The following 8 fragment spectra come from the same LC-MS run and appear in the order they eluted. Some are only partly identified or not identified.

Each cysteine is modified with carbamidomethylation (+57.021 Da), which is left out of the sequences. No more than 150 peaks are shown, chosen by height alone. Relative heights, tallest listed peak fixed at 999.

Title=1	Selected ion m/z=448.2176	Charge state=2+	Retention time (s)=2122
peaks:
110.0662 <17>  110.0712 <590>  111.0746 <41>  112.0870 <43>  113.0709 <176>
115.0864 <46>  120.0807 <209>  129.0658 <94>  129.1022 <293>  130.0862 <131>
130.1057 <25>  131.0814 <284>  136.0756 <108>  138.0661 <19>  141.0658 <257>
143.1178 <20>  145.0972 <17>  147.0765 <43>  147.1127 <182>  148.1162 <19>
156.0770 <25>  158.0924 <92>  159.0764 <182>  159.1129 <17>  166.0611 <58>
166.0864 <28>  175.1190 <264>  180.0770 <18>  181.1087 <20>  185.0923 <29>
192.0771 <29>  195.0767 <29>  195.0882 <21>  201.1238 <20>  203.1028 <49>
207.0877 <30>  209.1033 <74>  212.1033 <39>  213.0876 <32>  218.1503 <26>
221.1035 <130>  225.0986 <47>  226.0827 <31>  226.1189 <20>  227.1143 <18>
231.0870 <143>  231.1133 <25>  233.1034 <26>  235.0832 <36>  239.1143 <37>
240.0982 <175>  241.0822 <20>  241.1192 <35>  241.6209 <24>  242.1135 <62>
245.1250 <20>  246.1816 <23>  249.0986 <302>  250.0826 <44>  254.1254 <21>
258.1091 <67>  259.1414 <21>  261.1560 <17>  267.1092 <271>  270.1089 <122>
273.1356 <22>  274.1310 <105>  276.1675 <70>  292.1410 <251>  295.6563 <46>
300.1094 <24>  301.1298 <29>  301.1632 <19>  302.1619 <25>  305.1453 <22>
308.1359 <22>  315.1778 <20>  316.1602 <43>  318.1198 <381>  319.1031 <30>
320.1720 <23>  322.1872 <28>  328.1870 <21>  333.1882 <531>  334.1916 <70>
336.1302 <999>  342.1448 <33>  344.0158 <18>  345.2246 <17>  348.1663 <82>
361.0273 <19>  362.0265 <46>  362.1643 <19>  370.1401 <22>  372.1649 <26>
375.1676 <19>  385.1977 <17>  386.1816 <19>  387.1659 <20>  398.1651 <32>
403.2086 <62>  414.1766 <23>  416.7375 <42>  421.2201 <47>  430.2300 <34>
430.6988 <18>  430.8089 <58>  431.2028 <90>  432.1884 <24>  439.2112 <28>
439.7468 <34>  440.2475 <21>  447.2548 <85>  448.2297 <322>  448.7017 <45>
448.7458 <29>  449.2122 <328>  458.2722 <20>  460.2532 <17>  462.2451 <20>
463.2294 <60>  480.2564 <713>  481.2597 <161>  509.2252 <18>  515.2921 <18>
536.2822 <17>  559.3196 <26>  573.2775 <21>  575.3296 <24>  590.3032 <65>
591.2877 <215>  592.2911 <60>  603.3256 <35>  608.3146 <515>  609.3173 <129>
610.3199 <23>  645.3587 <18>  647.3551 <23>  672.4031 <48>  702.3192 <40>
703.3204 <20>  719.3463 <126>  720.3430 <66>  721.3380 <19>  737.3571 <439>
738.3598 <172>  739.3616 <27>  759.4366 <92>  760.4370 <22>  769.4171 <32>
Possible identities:
1) GTEQFGTR (confident)
What each peak is: 112.09 is Imm-R-NH3 | 120.08 is Imm-F | 131.08 is a2 | 141.07 is b2-H2O | 158.09 is y1-NH3 | 159.08 is b2 | 175.12 is y1 | 259.14 is y2-NH3 | 270.11 is b3-H2O | 276.17 is y2 | 295.66 is y5-H2O++ | 315.18 is y3-H2O | 316.16 is y3-NH3 | 333.19 is y3 | 334.19 is y3 13C | 398.17 is b4-H2O | 439.21 is p-H2O++ | 462.25 is y4-H2O | 463.23 is y4-NH3 | 480.26 is y4 | 481.26 is y4 13C | 590.30 is y5-H2O | 591.29 is y5-NH3 | 592.29 is y5-NH3 13C | 608.31 is y5 | 609.32 is y5 13C | 610.32 is y5 13C2 | 719.35 is y6-H2O | 720.34 is y6-H2O 13C | 737.36 is y6 | 738.36 is y6 13C | 739.36 is y6 13C2

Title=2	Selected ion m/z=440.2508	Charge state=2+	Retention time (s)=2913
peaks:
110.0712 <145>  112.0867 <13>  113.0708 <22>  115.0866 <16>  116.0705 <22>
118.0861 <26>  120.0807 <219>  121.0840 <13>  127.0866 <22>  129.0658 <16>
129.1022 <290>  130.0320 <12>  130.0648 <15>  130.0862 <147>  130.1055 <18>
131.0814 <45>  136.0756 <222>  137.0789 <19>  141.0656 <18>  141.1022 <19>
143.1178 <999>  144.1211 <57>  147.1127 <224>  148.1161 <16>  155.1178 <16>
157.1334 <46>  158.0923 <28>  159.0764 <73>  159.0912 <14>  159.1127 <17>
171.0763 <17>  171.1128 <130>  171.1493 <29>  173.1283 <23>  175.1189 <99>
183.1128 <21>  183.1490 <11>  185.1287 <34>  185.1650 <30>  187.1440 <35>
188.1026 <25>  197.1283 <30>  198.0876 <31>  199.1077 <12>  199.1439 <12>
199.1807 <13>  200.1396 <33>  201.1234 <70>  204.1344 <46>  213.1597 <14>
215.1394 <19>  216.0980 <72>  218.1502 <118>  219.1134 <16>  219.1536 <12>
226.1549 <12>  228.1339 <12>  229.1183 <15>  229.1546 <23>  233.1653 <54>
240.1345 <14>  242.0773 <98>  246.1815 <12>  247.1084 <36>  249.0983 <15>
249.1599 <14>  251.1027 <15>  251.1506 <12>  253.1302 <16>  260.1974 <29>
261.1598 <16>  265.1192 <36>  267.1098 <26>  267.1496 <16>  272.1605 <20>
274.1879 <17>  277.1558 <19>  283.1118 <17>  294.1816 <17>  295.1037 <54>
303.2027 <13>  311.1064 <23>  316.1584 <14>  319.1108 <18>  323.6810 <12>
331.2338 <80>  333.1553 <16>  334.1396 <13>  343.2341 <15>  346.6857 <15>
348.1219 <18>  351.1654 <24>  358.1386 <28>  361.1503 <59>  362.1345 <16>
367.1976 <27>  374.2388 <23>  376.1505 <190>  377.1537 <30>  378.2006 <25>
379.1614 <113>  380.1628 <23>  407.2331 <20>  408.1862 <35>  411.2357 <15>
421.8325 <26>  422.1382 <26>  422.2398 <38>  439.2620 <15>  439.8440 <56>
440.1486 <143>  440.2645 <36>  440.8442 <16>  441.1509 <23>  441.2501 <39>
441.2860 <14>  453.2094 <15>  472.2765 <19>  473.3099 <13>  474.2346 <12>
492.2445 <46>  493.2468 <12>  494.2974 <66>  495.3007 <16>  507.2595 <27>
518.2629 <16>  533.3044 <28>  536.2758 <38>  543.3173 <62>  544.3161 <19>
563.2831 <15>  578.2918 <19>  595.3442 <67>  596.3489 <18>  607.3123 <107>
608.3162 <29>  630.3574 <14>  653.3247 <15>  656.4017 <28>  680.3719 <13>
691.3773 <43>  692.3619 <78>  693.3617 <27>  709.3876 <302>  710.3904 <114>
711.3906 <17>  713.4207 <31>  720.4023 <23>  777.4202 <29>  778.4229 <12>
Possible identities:
1) GINTYLAK (probable)
What each peak is: 129.10 is y1-H2O | 130.09 is y1-NH3 | 136.08 is Imm-Y | 137.08 is Imm-Y 13C | 143.12 is a2 | 144.12 is a2 13C | 147.11 is y1 | 148.12 is y1 13C | 157.13 is internal-LA-CO | 171.11 is b2 | 185.13 is internal-LA | 188.10 is internal-NT-CO | 198.09 is internal-NT-H2O | 200.14 is y2-H2O | 201.12 is y2-NH3 | 216.10 is internal-NT | 218.15 is y2 | 219.15 is y2 13C | 228.13 is internal-IN | 247.11 is internal-TY-H2O | 249.16 is internal-YL-CO | 265.12 is internal-TY | 277.16 is internal-YL | 331.23 is y3 | 346.69 is y6-NH3++ | 361.15 is internal-NTY-H2O | 378.20 is internal-TYL | 379.16 is internal-NTY | 380.16 is internal-NTY 13C | 492.24 is internal-INTY | 493.25 is internal-INTY 13C | 494.30 is y4 | 495.30 is y4 13C | 595.34 is y5 | 596.35 is y5 13C | 691.38 is y6-H2O | 692.36 is y6-NH3 | 693.36 is y6-NH3 13C | 709.39 is y6 | 710.39 is y6 13C | 711.39 is y6 13C2

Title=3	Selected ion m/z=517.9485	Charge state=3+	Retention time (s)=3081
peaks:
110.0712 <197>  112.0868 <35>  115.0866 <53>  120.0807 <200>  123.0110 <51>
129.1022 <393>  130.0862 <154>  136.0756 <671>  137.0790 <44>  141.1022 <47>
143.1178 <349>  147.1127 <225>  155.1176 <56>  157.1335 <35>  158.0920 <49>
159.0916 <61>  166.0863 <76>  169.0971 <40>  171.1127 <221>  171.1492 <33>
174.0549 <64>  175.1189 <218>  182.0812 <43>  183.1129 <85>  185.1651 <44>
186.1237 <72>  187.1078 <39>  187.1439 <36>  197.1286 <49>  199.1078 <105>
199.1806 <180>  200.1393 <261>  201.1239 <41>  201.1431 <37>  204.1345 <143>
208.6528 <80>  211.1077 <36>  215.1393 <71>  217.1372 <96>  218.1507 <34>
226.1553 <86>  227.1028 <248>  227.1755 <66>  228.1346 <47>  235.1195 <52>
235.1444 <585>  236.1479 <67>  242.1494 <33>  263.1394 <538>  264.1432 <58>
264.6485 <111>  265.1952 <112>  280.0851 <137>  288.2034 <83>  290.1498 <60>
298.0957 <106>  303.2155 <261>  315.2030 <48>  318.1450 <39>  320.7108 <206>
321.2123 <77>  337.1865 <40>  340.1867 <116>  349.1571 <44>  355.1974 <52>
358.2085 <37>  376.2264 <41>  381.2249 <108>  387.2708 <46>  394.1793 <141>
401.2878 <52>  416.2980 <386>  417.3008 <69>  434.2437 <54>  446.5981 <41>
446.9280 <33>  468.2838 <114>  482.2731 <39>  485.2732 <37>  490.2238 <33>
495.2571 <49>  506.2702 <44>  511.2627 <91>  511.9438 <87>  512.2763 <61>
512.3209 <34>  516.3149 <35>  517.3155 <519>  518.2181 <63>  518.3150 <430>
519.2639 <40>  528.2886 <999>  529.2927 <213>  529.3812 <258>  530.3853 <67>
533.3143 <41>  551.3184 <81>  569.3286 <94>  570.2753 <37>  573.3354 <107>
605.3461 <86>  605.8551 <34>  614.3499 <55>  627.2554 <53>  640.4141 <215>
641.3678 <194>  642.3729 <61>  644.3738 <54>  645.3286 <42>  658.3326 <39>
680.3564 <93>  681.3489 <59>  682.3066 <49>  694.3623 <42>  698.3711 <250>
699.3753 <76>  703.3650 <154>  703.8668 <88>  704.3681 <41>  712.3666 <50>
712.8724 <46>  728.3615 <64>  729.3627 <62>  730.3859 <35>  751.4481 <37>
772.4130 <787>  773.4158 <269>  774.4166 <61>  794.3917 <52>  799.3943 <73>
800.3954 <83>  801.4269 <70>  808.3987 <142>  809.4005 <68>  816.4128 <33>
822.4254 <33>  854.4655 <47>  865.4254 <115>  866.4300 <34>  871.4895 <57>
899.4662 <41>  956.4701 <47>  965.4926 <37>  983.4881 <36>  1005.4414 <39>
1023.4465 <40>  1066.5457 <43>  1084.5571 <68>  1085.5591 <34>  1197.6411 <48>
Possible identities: no reliable match
Some peaks fit a peptide that may have been co-isolated: GLANM[Oxidation]VMVGK, charge 2, m/z 518.27; its peaks: 147.11 is y1 | 171.11 is b2 | 204.13 is y2 | 242.15 is b3 | 434.24 is y4 | 533.31 is y5 | 794.39 is y7 | 865.43 is y8

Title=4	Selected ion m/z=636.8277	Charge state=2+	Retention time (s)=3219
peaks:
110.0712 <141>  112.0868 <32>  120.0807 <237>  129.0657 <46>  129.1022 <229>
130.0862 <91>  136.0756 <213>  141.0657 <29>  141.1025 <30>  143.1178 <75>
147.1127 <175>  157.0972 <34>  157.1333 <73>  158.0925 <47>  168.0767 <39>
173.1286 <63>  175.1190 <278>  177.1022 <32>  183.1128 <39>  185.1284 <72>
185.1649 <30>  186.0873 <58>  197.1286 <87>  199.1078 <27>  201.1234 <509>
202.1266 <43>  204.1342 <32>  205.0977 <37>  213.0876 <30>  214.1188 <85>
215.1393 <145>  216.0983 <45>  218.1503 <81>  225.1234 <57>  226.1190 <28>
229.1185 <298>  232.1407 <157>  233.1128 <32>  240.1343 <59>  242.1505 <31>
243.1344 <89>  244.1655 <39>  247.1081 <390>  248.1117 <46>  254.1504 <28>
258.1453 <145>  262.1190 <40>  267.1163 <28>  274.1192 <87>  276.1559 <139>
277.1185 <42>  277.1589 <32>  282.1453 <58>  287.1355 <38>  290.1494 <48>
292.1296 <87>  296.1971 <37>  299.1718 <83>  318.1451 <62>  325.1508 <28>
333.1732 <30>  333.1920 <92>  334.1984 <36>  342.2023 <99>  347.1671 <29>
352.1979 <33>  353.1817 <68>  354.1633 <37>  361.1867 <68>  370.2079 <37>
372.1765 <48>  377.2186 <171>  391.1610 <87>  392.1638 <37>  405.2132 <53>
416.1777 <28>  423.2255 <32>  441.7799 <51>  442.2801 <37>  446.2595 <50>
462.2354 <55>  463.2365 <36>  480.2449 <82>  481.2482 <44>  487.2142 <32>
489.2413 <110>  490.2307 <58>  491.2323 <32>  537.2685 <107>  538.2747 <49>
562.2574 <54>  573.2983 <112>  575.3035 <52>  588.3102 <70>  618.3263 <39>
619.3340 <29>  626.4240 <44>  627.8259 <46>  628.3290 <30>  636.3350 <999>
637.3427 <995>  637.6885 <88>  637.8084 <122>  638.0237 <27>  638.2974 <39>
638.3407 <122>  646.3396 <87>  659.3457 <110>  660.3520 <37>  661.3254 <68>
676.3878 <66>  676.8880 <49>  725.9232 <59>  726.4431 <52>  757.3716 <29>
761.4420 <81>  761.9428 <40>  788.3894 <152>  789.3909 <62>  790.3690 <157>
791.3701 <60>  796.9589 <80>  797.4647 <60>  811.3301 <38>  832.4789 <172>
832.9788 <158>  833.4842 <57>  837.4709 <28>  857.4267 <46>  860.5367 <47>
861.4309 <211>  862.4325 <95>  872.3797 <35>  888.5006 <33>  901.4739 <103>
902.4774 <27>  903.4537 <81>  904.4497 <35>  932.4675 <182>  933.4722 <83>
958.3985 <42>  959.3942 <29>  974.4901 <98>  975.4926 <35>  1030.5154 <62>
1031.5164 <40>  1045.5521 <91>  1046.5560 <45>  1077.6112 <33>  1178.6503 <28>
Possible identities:
1) ELEIEAVGQER (probable)
What each peak is: 112.09 is Imm-R-NH3 | 158.09 is y1-NH3 | 175.12 is y1 | 215.14 is a2 | 225.12 is b2-H2O | 243.13 is b2 | 287.14 is y2-NH3 | 354.16 is b3-H2O | 372.18 is b3 | 489.24 is y4 | 588.31 is y5 | 627.83 is p-H2O++ | 628.33 is p-H2O++ 13C | 659.35 is y6 | 660.35 is y6 13C | 788.39 is y7 | 789.39 is y7 13C | 901.47 is y8 | 902.48 is y8 13C | 1030.52 is y9 | 1031.52 is y9 13C

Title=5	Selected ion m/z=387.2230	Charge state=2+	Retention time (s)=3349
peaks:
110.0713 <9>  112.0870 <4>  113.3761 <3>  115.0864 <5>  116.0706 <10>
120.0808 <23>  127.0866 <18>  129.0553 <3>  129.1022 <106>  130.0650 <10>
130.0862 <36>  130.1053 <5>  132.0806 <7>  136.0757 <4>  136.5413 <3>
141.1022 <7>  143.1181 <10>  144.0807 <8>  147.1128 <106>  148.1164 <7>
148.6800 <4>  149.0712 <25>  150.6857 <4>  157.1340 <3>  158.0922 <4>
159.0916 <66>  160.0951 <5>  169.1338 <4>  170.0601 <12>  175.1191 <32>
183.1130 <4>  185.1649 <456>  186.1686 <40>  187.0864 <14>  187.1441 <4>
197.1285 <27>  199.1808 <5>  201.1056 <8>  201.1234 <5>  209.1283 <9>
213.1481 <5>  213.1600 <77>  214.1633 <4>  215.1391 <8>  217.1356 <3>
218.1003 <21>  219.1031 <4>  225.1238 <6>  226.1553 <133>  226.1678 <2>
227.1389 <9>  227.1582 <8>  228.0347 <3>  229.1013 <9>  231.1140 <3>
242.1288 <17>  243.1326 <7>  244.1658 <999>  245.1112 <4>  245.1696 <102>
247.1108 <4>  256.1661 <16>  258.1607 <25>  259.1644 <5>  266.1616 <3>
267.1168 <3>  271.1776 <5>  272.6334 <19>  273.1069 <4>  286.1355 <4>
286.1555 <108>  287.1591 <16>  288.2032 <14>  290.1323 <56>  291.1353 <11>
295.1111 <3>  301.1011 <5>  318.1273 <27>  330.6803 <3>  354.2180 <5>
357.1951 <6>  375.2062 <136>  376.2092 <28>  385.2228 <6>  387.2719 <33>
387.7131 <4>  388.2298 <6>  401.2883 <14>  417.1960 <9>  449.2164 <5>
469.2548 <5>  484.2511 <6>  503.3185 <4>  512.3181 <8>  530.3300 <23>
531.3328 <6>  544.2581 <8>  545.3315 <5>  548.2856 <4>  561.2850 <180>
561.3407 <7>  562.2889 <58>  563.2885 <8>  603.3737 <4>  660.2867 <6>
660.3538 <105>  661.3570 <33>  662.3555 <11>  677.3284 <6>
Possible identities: unassigned

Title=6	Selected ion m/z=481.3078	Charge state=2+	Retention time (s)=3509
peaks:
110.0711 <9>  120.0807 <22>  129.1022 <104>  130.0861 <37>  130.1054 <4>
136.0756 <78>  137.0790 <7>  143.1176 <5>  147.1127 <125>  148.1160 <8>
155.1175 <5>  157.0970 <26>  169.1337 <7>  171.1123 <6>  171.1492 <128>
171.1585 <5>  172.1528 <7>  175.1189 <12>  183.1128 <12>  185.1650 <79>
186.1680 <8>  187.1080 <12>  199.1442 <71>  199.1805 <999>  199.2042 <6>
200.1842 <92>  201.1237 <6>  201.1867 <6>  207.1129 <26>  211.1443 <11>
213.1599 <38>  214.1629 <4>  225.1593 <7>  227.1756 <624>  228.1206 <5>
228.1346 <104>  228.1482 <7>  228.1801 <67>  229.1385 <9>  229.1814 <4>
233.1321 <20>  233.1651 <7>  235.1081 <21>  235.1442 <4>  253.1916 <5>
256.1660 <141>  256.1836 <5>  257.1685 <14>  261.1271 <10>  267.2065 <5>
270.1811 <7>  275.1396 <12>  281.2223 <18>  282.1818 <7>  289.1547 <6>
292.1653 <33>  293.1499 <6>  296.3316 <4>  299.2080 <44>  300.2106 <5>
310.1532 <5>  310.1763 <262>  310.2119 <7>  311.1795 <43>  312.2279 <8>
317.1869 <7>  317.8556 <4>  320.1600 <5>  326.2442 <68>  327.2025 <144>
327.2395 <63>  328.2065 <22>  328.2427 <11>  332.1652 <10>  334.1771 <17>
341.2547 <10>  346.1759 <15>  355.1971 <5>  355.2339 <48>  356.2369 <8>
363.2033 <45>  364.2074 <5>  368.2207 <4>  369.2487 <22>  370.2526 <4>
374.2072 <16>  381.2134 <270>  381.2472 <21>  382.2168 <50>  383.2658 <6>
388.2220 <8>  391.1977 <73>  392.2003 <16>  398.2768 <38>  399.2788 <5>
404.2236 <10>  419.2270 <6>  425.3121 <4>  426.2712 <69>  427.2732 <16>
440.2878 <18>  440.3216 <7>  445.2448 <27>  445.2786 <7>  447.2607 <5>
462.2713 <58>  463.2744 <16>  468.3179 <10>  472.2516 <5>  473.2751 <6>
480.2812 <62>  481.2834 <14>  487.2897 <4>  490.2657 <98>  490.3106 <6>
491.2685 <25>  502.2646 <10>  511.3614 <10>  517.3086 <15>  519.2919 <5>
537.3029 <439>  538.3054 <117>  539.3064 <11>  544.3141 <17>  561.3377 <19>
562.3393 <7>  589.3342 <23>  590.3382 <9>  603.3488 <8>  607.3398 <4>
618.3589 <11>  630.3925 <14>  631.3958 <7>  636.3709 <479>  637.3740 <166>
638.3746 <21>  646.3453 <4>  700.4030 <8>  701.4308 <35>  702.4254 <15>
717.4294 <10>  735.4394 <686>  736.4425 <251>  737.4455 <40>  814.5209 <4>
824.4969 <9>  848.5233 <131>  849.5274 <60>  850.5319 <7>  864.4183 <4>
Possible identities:
1) LLVVGVAYK (confident)
What each peak is: 129.10 is y1-H2O | 130.09 is y1-NH3 | 130.11 is y1-H2O 13C | 136.08 is Imm-Y | 137.08 is Imm-Y 13C | 143.12 is internal-VA-CO | 147.11 is y1 | 148.12 is y1 13C | 157.10 is internal-VG | 171.11 is internal-VA | 171.15 is internal-VV-CO | 172.15 is internal-VV-CO 13C | 185.17 is internal-LV-CO | 186.17 is internal-LV-CO 13C | 199.14 is internal-VV | 199.18 is a2 | 200.18 is a2 13C | 201.19 is a2 13C2 | 207.11 is internal-AY-CO | 213.16 is internal-LV | 214.16 is internal-LV 13C | 227.18 is b2 | 228.13 is internal-GVA | 229.14 is internal-GVA 13C | 235.11 is internal-AY | 256.17 is internal-VVG | 257.17 is internal-VVG 13C | 292.17 is y2-H2O | 293.15 is y2-NH3 | 310.18 is y2 | 311.18 is y2 13C | 312.23 is internal-LVV | 326.24 is b3 | 327.20 is internal-VGVA | 328.21 is internal-VGVA 13C | 334.18 is internal-VAY | 355.23 is internal-VVGV | 356.24 is internal-VVGV 13C | 363.20 is y3-H2O | 364.21 is y3-H2O 13C | 368.22 is y7++ | 369.25 is internal-LVVG | 370.25 is internal-LVVG 13C | 381.21 is y3 | 382.22 is y3 13C | 391.20 is internal-GVAY | 392.20 is internal-GVAY 13C | 425.31 is b4 | 462.27 is y4-H2O | 463.27 is y4-H2O 13C | 537.30 is y5 | 538.31 is y5 13C | 539.31 is y5 13C2 | 636.37 is y6 | 637.37 is y6 13C | 638.37 is y6 13C2 | 735.44 is y7 | 736.44 is y7 13C | 737.45 is y7 13C2 | 848.52 is y8 | 849.53 is y8 13C | 850.53 is y8 13C2

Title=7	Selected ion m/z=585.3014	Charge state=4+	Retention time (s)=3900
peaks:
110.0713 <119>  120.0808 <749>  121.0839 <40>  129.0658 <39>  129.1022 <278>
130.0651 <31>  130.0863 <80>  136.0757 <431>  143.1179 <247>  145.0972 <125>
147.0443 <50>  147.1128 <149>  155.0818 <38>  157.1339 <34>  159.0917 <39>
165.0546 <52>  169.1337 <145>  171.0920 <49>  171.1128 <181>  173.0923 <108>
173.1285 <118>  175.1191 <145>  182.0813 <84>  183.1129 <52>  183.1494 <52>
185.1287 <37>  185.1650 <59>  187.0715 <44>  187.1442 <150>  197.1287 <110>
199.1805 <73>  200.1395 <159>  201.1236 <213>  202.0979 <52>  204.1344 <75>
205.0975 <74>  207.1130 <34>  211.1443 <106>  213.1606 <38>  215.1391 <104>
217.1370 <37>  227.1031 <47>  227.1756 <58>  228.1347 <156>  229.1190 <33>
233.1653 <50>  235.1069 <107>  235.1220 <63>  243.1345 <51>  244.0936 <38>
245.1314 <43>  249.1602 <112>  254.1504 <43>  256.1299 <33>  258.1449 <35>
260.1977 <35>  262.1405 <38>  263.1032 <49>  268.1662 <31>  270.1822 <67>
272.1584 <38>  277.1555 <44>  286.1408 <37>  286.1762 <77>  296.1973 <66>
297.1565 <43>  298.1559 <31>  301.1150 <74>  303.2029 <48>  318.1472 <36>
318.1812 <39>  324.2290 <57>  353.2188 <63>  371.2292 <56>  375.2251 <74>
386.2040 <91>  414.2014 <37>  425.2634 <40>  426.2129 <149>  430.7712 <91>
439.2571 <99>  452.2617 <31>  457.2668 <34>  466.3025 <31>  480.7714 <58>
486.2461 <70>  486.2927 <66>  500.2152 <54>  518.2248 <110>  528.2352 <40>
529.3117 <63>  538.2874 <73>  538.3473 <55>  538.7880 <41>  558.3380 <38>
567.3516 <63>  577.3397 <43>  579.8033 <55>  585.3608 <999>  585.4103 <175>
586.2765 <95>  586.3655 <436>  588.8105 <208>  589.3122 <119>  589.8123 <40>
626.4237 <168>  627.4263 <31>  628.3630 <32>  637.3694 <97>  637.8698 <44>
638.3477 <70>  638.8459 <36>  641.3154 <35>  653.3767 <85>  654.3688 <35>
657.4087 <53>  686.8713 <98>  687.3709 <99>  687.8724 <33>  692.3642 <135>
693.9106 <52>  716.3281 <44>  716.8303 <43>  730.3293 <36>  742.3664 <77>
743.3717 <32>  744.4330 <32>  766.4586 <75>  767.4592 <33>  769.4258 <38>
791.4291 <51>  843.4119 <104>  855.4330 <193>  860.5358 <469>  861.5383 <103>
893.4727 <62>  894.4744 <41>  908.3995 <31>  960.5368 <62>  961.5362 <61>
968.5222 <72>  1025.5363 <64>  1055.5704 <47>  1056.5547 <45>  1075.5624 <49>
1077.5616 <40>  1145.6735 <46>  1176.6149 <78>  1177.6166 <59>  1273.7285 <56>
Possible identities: unidentified

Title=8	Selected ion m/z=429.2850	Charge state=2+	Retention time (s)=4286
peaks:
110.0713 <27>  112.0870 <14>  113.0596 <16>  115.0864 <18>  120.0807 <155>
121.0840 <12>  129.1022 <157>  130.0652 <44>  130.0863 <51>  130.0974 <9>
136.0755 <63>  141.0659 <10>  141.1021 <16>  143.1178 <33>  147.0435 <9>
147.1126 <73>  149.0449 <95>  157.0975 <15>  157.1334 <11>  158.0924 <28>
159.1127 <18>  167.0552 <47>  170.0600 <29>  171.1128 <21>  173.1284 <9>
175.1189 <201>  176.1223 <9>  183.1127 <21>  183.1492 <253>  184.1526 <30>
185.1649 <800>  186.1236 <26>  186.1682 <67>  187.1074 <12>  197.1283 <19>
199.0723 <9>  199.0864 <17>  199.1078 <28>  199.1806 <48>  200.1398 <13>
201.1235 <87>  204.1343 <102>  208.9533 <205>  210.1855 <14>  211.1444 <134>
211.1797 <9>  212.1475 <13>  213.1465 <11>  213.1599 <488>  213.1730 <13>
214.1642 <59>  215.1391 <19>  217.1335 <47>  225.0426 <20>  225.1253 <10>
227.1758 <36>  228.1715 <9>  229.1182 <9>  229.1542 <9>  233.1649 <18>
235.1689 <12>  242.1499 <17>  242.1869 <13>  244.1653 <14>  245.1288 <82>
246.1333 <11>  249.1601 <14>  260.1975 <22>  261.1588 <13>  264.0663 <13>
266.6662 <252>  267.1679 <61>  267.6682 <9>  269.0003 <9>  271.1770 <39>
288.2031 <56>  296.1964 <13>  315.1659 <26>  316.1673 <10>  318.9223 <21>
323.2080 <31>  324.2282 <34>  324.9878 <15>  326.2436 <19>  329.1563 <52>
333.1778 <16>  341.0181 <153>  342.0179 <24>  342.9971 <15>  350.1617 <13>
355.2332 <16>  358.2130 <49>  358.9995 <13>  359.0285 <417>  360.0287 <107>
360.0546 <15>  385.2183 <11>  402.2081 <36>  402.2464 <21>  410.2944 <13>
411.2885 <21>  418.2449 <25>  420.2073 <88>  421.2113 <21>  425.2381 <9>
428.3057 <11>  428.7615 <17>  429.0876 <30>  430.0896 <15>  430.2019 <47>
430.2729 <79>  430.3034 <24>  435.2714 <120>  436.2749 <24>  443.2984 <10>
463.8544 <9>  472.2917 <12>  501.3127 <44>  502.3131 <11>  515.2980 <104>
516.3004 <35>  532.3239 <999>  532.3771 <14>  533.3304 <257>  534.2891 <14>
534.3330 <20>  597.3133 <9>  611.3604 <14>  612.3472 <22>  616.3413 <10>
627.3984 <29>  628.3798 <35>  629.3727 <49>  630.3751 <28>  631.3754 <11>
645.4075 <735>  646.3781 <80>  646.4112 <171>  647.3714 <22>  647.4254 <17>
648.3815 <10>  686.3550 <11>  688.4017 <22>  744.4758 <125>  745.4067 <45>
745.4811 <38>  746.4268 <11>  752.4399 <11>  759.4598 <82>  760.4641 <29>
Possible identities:
1) LVLPFLR (probable)
What each peak is: 112.09 is Imm-R-NH3 | 120.08 is Imm-F | 121.08 is Imm-F 13C | 158.09 is y1-NH3 | 175.12 is y1 | 176.12 is y1 13C | 183.15 is internal-LP-CO | 184.15 is internal-LP-CO 13C | 185.16 is a2 | 186.17 is a2 13C | 211.14 is internal-LP | 212.15 is internal-LP 13C | 213.16 is b2 | 214.16 is b2 13C | 217.13 is internal-PF-CO | 233.16 is internal-FL-CO | 245.13 is internal-PF | 246.13 is internal-PF 13C | 261.16 is internal-FL | 266.67 is y4++ | 267.17 is y4++ 13C | 267.67 is y4++ 13C2 | 271.18 is y2-NH3 | 288.20 is y2 | 323.21 is y5++ | 326.24 is b3 | 358.21 is internal-LPF | 418.24 is y3-NH3 | 435.27 is y3 | 436.27 is y3 13C | 515.30 is y4-NH3 | 516.30 is y4-NH3 13C | 532.32 is y4 | 533.33 is y4 13C | 534.33 is y4 13C2 | 628.38 is y5-NH3 | 645.41 is y5 | 646.41 is y5 13C | 744.48 is y6 | 745.48 is y6 13C

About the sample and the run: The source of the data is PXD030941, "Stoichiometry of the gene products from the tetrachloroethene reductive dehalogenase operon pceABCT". Biological source: Dehalobacter restrictus. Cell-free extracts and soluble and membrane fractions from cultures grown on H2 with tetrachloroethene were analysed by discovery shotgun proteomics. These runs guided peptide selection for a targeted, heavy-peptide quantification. The proteins underwent trypsin digestion. The measurements used Orbitrap Exploris 480 as the mass spectrometer and HCD for fragmentation.